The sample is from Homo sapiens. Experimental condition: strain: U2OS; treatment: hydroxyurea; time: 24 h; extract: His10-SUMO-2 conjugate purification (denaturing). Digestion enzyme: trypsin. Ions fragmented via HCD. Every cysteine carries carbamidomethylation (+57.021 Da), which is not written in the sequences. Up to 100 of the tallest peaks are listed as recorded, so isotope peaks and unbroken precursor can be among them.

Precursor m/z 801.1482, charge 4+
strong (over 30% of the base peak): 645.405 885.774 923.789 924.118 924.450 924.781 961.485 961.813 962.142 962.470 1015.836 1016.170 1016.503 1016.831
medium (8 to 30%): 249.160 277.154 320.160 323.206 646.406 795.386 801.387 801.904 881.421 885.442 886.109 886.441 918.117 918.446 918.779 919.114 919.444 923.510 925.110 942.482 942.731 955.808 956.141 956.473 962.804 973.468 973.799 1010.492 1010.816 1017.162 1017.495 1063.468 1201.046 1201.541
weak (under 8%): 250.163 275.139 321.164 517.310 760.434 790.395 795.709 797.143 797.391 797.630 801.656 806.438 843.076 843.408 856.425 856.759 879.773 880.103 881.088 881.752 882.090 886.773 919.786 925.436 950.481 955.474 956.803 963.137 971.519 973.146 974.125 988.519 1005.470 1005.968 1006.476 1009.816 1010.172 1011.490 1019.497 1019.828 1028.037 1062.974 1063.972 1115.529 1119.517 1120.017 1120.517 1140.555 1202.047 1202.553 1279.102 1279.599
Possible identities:
1) [+43.0058]-IYIDSNNNPERFLRENPYYDSRVVGK | fairly high
Intensity explained: 68% | Protein's organism: Homo sapiens | Order not fixed by the main ion series: N6-Y18, S21-K26
Assignments: internal YI-CO 249.160, internal YI-CO isotope 250.163, internal YI 277.154, b2 320.160, b2 isotope 321.164, y6²⁺ 323.206, y6 645.405, y6 isotope 646.406, y7 760.434, y21³⁺ 856.425, y21³⁺ isotope 856.759, y22³⁺ 885.442, y22³⁺ isotope 885.774, y22³⁺ 2nd isotope 886.109, y22³⁺ 3rd isotope 886.441, y8 923.510, y23³⁺ 923.789, y23³⁺ isotope 924.118, y23³⁺ 2nd isotope 924.450, y23³⁺ 3rd isotope 924.781, y24³⁺ 961.485, y24³⁺ isotope 961.813, y24³⁺ 2nd isotope 962.142, y24³⁺ 3rd isotope 962.470, y25³⁺ 1015.836, y25³⁺ isotope 1016.170, y25³⁺ 2nd isotope 1016.503, y25³⁺ 3rd isotope 1016.831, b20²⁺ 1279.102, b20²⁺ isotope 1279.599